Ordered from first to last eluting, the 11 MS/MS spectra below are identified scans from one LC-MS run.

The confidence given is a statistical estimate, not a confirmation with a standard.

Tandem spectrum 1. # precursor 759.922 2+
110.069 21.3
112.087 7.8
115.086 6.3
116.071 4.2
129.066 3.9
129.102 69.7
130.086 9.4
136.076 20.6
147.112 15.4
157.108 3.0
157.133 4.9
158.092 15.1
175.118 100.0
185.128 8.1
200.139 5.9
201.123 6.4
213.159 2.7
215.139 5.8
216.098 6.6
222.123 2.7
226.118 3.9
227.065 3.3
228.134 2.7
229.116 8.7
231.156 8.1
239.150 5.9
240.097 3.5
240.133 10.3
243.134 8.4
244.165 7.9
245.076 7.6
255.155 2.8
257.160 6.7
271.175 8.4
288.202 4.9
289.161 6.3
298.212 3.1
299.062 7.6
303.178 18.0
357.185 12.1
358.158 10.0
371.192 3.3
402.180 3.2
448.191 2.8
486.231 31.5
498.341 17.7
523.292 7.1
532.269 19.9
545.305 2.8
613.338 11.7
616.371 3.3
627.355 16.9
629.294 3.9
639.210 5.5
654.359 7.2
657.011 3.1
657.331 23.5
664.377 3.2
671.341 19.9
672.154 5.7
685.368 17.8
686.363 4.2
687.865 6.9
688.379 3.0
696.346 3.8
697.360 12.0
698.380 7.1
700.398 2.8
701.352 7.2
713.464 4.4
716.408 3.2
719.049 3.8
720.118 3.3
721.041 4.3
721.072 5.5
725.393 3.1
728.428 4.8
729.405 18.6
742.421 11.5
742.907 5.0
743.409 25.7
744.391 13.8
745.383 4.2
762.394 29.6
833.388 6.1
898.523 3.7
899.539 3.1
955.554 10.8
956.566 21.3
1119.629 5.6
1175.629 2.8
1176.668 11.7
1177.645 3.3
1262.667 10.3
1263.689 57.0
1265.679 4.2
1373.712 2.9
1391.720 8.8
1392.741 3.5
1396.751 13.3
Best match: KQSGYGGQSKPILR
Reliability: highly likely, 90%
Modified residues: none | Chemical formula: C66H111N21O20 | Protein's organism: Schistosoma mansoni | Observed mass: 1517.829 Da
Ions assigned: y1 = 175.118, Imm-Y = 136.076, y4 = 498.341, y1-17 = 158.092, b2-17 = 240.133, y2-17 = 271.175, Imm-R-17 = 112.087, b2 = 257.160, b2-18 = 239.150, y2 = 288.202, y6 = 713.464, y1-18 = 157.108, y13-17 = 1373.712

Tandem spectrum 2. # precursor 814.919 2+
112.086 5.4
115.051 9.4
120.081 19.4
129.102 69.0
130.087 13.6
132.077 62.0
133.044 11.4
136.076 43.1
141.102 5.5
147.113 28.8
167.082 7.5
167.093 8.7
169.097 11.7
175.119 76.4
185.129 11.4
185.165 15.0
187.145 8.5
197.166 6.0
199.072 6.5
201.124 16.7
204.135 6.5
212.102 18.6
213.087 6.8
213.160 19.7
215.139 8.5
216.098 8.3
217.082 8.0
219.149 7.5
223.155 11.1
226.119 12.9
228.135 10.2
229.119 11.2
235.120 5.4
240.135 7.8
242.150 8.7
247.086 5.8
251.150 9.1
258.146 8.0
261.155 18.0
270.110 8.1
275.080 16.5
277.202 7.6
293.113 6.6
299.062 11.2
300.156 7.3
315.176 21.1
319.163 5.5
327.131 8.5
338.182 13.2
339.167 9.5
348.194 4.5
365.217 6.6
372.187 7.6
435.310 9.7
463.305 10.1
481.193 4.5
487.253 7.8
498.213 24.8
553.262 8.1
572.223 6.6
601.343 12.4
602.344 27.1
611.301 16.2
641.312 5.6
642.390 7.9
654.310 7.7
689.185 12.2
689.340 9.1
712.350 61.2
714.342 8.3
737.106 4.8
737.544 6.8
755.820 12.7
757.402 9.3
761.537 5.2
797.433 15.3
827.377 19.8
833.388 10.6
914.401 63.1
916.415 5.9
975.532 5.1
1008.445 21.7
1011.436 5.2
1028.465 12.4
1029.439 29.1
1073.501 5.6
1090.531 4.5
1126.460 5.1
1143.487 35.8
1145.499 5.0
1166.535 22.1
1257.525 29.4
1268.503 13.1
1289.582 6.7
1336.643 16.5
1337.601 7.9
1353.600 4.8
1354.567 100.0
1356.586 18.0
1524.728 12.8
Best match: VLLHPSEQATYENK
Reliability: highly likely, 90%
Modified residues: none | Chemical formula: C72H113N19O24 | Protein's organism: Schistosoma mansoni | Observed mass: 1627.823 Da
Ions assigned: y1-18 = 129.102, Imm-Y = 136.076, y1 = 147.113, y10 = 1166.535, b2 = 213.160, y2 = 261.155, a2 = 185.165, y1-17 = 130.087, b4 = 463.305, a4 = 435.310, y4 = 553.262, y5 = 654.310, y3-18 = 372.187, b9 = 975.532

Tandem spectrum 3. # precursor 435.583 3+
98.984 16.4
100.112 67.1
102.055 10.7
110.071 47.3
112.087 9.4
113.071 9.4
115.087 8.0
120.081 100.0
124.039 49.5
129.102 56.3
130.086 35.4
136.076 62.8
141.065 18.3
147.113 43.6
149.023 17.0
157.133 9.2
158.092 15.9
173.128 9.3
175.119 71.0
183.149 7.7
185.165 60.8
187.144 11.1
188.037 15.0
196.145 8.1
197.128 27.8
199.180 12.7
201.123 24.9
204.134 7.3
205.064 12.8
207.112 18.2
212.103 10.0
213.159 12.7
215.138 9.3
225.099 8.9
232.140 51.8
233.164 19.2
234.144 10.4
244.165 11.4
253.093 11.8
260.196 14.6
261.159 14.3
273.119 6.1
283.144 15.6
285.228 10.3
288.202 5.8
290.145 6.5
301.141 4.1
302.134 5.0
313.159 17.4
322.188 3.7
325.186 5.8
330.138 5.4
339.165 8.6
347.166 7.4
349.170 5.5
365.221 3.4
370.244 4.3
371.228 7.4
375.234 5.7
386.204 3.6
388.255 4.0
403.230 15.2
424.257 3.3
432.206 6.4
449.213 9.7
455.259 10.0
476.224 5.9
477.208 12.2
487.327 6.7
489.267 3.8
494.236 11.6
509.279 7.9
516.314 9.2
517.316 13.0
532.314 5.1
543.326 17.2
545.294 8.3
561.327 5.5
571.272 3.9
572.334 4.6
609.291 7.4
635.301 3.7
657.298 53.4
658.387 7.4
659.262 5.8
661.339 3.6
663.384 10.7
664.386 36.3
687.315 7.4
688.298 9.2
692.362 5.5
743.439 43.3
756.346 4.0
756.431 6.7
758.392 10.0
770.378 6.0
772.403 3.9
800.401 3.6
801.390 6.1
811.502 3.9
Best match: QLDHPNIVQLK
Reliability: almost certain, 99%
Modified residues: none | Chemical formula: C58H97N17O17 | Protein's organism: Schistosoma mansoni | Observed mass: 1303.727 Da
Ions assigned: y1-18 = 129.102, Imm-H = 110.071, y1 = 147.113, y1-17 = 130.086, y2 = 260.196, b4-17 = 477.208, b4 = 494.236, y4(2+) = 244.165, b6-17 = 688.298, b3-18 = 339.165, y3-17 = 371.228, b6-18 = 687.315, y4 = 487.327, b7-17 = 801.390, b4-18 = 476.224, y3-18 = 370.244, y3 = 388.255, y7 = 811.502, b7-18 = 800.401

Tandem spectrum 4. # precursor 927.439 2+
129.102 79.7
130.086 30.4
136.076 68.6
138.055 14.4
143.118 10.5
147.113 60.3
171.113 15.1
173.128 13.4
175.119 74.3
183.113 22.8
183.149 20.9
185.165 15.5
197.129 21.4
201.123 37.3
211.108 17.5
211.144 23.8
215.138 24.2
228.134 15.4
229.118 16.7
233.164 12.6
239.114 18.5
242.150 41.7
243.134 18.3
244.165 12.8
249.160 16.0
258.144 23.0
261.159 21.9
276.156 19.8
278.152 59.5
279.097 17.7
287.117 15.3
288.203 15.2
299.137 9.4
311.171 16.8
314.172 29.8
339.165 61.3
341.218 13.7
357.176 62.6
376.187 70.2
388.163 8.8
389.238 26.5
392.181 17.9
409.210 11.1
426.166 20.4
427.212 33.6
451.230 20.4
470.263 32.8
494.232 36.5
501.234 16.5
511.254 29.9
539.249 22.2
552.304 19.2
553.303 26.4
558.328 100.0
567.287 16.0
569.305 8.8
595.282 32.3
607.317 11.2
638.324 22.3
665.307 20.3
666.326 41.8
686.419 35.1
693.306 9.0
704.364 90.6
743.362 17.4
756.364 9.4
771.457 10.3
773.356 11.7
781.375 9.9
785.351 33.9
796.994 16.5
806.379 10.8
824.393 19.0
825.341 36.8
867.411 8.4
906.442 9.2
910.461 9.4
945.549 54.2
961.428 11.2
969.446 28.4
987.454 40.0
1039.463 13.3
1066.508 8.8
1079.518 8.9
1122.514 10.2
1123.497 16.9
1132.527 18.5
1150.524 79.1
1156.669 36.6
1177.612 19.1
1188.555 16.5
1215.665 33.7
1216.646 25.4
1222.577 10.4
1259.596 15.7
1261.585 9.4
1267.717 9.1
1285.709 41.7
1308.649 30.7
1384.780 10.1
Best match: GLTGEHAGTYYPLTDMK
Reliability: almost certain, 98%
Modified residues: none | Chemical formula: C82H124N20O27S | Observed mass: 1852.863 Da
Ions assigned: y6 = 704.364, y1-18 = 129.102, b11 = 1150.524, Imm-Y = 136.076, y1 = 147.113, y2 = 278.152, b7 = 666.326, b10 = 987.454, y4 = 494.232, b6 = 595.282, y1-17 = 130.086, b10-18 = 969.446, a7 = 638.324, b9 = 824.393, b11-18 = 1132.527, b4-18 = 311.171, y10 = 1188.555, a6 = 567.287, y11 = 1259.596, b2 = 171.113, a3 = 244.165, y5 = 607.317, b9-18 = 806.379, a2 = 143.118, a11 = 1122.514, y7 = 867.411

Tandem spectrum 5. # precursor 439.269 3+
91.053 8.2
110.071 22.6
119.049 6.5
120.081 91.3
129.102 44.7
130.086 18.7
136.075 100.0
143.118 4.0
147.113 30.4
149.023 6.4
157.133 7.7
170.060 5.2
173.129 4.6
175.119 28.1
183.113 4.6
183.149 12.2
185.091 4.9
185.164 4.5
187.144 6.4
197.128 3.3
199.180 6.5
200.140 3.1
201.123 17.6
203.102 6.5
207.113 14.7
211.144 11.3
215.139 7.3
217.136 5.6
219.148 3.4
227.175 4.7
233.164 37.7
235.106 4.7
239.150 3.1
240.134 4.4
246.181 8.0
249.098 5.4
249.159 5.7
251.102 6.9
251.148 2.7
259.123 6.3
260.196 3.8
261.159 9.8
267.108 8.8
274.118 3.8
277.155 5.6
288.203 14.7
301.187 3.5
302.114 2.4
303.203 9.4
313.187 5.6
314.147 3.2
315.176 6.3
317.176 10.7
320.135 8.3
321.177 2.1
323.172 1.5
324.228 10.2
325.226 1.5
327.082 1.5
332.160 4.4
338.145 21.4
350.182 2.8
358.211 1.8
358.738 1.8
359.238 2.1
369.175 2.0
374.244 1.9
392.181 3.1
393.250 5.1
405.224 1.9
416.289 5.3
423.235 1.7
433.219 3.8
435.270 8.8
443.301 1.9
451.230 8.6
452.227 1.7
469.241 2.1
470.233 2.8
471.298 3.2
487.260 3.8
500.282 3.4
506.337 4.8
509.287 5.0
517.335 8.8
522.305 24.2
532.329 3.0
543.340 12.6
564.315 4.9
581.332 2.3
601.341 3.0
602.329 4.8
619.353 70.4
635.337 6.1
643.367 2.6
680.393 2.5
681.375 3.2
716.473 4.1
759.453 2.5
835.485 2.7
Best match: QKETIPLLFVK
Reliability: almost certain, 99%
Modified residues: none | Chemical formula: C63H106N14O16 | Protein's organism: Schistosoma mansoni | Observed mass: 1314.785 Da
Ions assigned: b2-18(2+) = 120.081, y1-18 = 129.102, y1 = 147.113, y1-17 = 130.086, internal IPL = 324.228, y2 = 246.181, y3 = 393.250, b3-17(2+) = 185.091, y4 = 506.337, b2-17 = 240.134, y6 = 716.473, b4 = 487.260, y3(2+) = 197.128, internal PLLF = 471.298, b2-18 = 239.150, b4-17 = 470.233, b4-18 = 469.241, b3-17 = 369.175, internal LLF = 374.244, a3 = 358.211, y6(2+) = 358.738
Probably mixed in: EHALLAYTLGVK, charge 3, m/z 438.92; its peaks: b2 = 267.108, y3 = 303.203, b3 = 338.145, y4 = 416.289, b4 = 451.230, y5 = 517.335, b5 = 564.315, y6 = 680.393

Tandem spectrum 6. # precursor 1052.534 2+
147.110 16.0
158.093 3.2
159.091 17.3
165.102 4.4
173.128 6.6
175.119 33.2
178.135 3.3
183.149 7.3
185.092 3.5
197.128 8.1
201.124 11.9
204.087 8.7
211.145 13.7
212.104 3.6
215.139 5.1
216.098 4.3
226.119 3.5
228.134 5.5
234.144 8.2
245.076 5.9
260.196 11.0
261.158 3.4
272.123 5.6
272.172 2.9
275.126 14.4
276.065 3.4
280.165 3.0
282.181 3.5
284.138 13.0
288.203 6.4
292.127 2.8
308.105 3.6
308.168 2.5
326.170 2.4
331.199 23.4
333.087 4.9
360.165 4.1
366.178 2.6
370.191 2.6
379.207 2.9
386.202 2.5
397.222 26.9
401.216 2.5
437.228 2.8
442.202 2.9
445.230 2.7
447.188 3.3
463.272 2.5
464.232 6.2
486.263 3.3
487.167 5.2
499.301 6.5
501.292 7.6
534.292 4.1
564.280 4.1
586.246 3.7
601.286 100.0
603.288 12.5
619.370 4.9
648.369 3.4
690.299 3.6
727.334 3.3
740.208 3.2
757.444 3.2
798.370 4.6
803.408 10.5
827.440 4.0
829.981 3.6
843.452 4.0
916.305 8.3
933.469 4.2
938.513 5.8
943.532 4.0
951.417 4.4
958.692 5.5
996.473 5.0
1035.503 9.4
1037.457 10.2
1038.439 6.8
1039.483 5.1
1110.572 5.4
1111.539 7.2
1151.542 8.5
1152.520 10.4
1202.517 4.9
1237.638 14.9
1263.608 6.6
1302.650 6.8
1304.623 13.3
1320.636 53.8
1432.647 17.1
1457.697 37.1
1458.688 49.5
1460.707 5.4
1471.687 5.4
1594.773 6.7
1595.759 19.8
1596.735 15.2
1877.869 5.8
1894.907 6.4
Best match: LPWIHHGILSAYDHASMR
Reliability: almost certain, 99%
Modified residues: none | Chemical formula: C96H142N28O24S | Protein's organism: Schistosoma mansoni | Observed mass: 2103.053 Da
Ions assigned: y5 = 601.286, y12 = 1320.636, y13 13C = 1458.688, y13 = 1457.697, y1 = 175.119, b3 = 397.222, Imm-W = 159.091, b2 = 211.145, y9 = 1037.457, a2 = 183.149, y12-18 = 1302.650, y14 = 1594.773, y11 = 1263.608, y4 = 464.232, y1-17 = 158.093, b3-18 = 379.207, internal WIH = 437.228, internal IHHG = 445.230

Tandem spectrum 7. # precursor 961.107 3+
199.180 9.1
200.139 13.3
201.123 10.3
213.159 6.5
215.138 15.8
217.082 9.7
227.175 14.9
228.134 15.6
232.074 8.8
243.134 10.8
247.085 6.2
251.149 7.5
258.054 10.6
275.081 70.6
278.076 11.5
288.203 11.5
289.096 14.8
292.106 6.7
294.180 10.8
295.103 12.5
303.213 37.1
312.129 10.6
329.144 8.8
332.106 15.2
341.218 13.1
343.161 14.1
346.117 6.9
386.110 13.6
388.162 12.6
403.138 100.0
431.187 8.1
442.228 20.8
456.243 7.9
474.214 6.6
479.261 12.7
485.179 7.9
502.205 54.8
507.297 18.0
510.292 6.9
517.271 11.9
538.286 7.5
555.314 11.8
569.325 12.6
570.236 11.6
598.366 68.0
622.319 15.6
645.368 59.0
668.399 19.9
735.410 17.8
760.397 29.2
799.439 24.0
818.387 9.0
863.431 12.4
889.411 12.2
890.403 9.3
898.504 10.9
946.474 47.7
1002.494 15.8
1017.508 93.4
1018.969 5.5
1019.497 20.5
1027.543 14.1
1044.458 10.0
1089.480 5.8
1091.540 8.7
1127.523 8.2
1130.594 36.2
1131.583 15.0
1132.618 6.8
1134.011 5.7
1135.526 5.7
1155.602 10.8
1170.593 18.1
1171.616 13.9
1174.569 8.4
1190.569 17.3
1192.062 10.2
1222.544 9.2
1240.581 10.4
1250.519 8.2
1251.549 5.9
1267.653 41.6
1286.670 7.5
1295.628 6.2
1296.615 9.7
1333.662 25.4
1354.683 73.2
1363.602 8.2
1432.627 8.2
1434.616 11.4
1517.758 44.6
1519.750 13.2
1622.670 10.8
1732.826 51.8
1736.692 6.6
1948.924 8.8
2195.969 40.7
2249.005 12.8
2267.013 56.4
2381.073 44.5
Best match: NC(cam)QVIAC(cam)STDSQYSHLAWDNLDRK
Reliability: almost certain, 99%
Modified residues: carbamidomethylation on C2 and carbamidomethylation on C7 | Chemical formula: C120H185N37O42S2 | Observed mass: 2880.299 Da
Ions assigned: b3 = 403.138, y8 = 1017.508, y11 = 1354.683, b2 = 275.081, y5 = 645.368, y19 = 2267.013, b4 = 502.205, y14 = 1732.826, y7 = 946.474, y12 = 1517.758, y10 = 1267.653, y18 = 2195.969, y2 = 303.213, y9 = 1130.594, y6 = 760.397, internal QV = 228.134, internal C(cam)Q = 289.096, internal DNL = 343.161, b3-17 = 386.110, internal QV-28 = 200.139, internal QVI = 341.218, y19-18 = 2249.005, internal C(cam)QV = 388.162, b2-17 = 258.054, internal TD = 217.082, y16 = 1948.924, internal AC(cam) = 232.074, b4-17 = 485.179, internal HL = 251.149, a4 = 474.214, internal VI = 213.159, a2 = 247.085, y18-18(2+) = 1089.480, y19(2+) = 1134.011

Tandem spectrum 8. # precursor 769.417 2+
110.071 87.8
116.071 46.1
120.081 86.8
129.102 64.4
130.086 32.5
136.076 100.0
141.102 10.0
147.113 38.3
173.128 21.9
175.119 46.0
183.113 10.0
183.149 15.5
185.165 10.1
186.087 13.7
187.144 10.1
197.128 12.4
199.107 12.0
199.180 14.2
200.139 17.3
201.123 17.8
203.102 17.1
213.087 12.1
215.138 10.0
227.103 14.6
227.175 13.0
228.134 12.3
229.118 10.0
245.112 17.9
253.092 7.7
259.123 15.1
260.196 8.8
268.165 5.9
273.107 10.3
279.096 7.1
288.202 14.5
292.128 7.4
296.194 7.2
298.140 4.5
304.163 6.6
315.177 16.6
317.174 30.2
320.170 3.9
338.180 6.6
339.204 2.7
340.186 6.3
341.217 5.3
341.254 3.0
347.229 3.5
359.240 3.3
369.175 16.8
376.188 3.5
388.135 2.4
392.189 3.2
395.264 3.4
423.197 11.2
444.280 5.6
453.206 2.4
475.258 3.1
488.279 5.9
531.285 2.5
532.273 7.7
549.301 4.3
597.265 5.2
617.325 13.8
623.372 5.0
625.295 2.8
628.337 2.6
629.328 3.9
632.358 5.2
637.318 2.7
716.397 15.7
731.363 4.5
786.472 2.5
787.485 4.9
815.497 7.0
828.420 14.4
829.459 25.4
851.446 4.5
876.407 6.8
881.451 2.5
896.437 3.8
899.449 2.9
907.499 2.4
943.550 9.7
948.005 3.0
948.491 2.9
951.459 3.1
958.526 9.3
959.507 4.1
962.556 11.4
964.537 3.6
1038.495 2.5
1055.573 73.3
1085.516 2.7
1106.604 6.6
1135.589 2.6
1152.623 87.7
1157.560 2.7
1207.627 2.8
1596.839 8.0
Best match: KIVVDFLAGYQTSP
Reliability: highly likely, 90%
Modified residues: none | Chemical formula: C72H112N16O21 | Protein's organism: Schistosoma mansoni | Observed mass: 1536.819 Da
Ions assigned: Imm-Y = 136.076, Imm-F = 120.081, y1 = 116.071, y2 = 203.102, b9 = 943.550, b7 = 815.497, b10 = 1106.604, b3 = 341.254

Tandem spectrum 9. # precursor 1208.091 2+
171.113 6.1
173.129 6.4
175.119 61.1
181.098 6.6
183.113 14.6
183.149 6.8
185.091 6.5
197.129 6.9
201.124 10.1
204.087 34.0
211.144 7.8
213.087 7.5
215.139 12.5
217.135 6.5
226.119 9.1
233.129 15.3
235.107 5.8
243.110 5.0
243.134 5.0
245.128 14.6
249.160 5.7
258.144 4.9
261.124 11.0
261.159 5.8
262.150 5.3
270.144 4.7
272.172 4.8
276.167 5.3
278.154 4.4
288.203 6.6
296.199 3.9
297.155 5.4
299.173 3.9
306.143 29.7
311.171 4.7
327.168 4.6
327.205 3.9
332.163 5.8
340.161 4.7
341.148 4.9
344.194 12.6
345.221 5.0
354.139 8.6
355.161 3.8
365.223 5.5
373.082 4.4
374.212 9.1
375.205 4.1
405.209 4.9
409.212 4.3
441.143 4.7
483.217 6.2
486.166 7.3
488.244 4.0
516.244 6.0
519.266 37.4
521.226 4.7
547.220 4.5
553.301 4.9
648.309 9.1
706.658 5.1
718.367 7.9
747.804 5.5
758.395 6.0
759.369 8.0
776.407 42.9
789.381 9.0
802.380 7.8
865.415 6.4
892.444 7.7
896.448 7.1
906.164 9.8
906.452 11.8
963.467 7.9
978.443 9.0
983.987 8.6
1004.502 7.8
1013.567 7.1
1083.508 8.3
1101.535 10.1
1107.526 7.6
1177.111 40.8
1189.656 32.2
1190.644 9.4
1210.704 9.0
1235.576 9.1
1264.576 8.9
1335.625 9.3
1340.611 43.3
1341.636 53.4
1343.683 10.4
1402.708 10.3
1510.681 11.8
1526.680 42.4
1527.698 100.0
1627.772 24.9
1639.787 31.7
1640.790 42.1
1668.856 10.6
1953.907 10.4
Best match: TGFVGNSLLWSFQSDKEGWTR
Reliability: almost certain, 99%
Modified residues: none | Chemical formula: C110H159N29O33 | Observed mass: 2414.167 Da
Ions assigned: y1 = 175.119, y11 = 1340.611, b8 = 776.407, y12 = 1526.680, b15 13C = 1640.790, y4 = 519.266, b15 = 1639.787, b3 = 306.143, b18 = 1953.907, y5 = 648.309, y10-18 = 1235.576, b8-17 = 759.369, b8-18 = 758.395, y2 = 276.167, b4 = 405.209, a3 = 278.154

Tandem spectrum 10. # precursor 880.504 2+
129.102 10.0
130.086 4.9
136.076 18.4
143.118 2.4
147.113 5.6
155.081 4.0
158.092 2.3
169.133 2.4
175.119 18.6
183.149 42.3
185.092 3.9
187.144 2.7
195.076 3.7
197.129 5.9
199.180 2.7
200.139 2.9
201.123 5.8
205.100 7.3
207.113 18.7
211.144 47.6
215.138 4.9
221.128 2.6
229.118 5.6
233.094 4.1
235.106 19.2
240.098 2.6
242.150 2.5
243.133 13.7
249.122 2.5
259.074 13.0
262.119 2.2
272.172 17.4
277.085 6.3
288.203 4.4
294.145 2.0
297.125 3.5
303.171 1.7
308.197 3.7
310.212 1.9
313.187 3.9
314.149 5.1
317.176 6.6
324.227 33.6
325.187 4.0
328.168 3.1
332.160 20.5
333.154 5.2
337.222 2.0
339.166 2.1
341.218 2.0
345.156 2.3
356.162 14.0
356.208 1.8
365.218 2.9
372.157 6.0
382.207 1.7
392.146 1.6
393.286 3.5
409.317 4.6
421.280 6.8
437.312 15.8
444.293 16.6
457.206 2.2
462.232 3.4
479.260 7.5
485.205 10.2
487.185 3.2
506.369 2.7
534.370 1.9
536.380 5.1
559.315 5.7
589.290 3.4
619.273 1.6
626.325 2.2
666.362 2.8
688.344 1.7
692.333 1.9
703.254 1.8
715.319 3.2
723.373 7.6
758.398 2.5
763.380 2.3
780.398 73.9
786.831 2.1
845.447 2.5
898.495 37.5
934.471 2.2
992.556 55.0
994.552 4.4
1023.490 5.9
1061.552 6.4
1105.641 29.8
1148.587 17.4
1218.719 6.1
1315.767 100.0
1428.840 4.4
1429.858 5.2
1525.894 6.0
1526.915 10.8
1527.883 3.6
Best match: SFPLPLLLVGGGGYTIR
Reliability: almost certain, 99%
Modified residues: none | Chemical formula: C84H134N20O21 | Observed mass: 1758.993 Da
Ions assigned: y13 = 1315.767, y8 = 780.398, y10 = 992.556, internal PL = 211.144, internal PL-28 = 183.149, internal LPL = 324.227, y11 = 1105.641, b3 = 332.160, b2 = 235.106, a2 = 207.113, y1 = 175.119, Imm-Y = 136.076, internal LPLL = 437.312, y7 = 723.373, internal PLPL = 421.280, y12 = 1218.719, y15 = 1525.894, internal TI-18 = 197.129, internal PLLLV = 536.380, b3-18 = 314.149, internal TI = 215.138, y2 = 288.203, y14 = 1428.840, internal PLP = 308.197, y6 = 666.362, internal TI-28 = 187.144, y1-17 = 158.092, y8-17 = 763.380

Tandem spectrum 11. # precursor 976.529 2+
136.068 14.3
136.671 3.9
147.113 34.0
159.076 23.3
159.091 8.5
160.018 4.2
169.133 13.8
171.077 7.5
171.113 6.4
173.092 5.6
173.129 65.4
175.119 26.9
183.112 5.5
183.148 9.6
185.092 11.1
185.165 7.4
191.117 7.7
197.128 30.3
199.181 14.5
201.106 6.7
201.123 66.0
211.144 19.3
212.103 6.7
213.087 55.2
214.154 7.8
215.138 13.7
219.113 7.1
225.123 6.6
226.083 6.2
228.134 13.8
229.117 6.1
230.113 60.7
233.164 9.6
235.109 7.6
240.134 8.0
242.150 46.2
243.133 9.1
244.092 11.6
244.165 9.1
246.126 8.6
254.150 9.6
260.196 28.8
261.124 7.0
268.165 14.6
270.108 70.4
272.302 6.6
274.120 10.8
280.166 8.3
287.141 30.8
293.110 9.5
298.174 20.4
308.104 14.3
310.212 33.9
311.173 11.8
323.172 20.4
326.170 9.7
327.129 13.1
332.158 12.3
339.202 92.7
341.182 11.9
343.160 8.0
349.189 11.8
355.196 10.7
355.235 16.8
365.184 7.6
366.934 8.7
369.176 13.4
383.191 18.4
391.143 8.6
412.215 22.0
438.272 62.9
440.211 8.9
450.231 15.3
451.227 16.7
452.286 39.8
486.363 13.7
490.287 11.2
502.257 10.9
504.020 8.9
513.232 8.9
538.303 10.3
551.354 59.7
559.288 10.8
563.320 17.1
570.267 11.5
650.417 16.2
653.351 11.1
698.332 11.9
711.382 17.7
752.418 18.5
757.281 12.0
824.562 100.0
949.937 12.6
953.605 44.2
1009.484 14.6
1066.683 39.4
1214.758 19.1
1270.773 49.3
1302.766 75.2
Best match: TGAFC(cam)LPVLQIVYETLK
Reliability: highly likely, 90%
Modified residues: carbamidomethylation on C5 | Chemical formula: C91H146N20O25S | Protein's organism: Schistosoma mansoni | Observed mass: 1951.043 Da
Ions assigned: y11 = 1302.766, b3 = 230.113, y1 = 147.113, y2 = 260.196, b2 = 159.076, y6 = 752.418, y4 = 490.287, y5 = 653.351, b3-18 = 212.103

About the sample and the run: This one is from Schistosoma mansoni. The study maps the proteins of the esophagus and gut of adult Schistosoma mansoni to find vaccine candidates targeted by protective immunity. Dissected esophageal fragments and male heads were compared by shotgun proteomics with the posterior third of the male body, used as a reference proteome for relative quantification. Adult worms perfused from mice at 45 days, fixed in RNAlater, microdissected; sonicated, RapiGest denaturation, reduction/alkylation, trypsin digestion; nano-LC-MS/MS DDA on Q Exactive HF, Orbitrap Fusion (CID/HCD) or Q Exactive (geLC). Sample conditions: material: male head; time: adult, 45 days after mouse infection; sex: male. The protease here was trypsin.